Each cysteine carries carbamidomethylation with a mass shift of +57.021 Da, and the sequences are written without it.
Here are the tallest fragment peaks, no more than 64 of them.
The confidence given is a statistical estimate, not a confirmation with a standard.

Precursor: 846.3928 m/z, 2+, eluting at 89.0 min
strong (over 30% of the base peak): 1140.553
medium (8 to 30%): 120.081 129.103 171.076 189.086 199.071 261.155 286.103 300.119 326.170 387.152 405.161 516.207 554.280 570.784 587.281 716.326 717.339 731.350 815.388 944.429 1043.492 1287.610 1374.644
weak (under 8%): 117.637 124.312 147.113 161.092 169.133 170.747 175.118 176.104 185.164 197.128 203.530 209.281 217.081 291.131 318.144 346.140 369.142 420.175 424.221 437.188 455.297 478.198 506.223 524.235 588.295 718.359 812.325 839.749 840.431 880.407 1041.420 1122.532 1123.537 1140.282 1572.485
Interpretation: TSESFPVEVEYYNK (99%)
Explained intensity: 72% | Backbone bonds with an ion: 12 of 13 | Measured neutral mass: 1690.771 Da
Fragment assignments: 1140.553 = y9, 387.152 = b4-H2O, 189.086 = b2, 171.076 = b2-H2O, 716.326 = y5, 587.281 = y4, 120.081 = Imm-F, 300.119 = b3-H2O, 717.339 = internal-PVEVEY, 944.429 = y7, 815.388 = y6, 1374.644 = y11, 405.161 = b4, 261.155 = y2, 199.071 = internal-SE-H2O, 1287.610 = y10, 326.170 = internal-PVE, 570.784 = y9(2+), 129.103 = y1-H2O, 554.280 = internal-PVEVE, 1043.492 = y8, 197.128 = internal-PV, 217.081 = internal-SE, 1123.537 = y9-NH3, 1122.532 = y9-H2O, 169.133 = internal-PV-CO, 161.092 = a2, 424.221 = y3, 147.113 = y1

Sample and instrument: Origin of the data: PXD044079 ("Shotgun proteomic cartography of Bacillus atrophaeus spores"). The sample material stems from Bacillus atrophaeus ATCC 9372. Recorded for this sample: strain: ATCC 9372; material: spores; extract: SDS-PAGE single band, trypsin digest. The protein sample was treated with trypsin for digestion. Instrument for these spectra: Q Exactive HF.